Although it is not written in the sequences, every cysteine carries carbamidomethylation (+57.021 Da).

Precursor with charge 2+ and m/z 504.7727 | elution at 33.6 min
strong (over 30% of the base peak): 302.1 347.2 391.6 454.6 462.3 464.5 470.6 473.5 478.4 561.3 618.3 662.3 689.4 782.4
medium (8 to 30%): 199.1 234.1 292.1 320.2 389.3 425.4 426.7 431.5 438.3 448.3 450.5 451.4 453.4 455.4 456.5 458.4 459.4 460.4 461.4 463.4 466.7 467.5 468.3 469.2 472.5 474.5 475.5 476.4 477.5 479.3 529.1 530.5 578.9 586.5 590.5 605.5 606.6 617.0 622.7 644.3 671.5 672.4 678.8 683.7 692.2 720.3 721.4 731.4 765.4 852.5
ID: [Formyl]-KYQVDLSK
Confidence: 70%
Alternative assignments: K[Formyl]YQVDLSK [20%]
Positional isomers that this scan does not fully resolve.
From protein: Sodium/potassium-transporting ATPase subunit alpha-2 (Atp1a2, P06686) | Position in protein: 52-59
Explained peaks (top candidate): 234.1 = y2, 347.2 = y3, 462.3 = y4, 561.3 = y5, 689.4 = y6, 852.5 = y7, 320.2 = b2, 448.3 = b3, 662.3 = b5, 672.4 = y6-NH3, 302.1 = b2-H2O, 644.3 = b5-H2O, 292.1 = a2, 463.4 = y4 isotope

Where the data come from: The sample analysed here came from Rattus norvegicus. The sample: material: brain membranes; extract: affinity purified protein complexes, in-gel tryptic digest. The digestion used trypsin. Source instrument: LTQ Orbitrap Elite. MS2 resolution: low (0.5 m/z tolerance).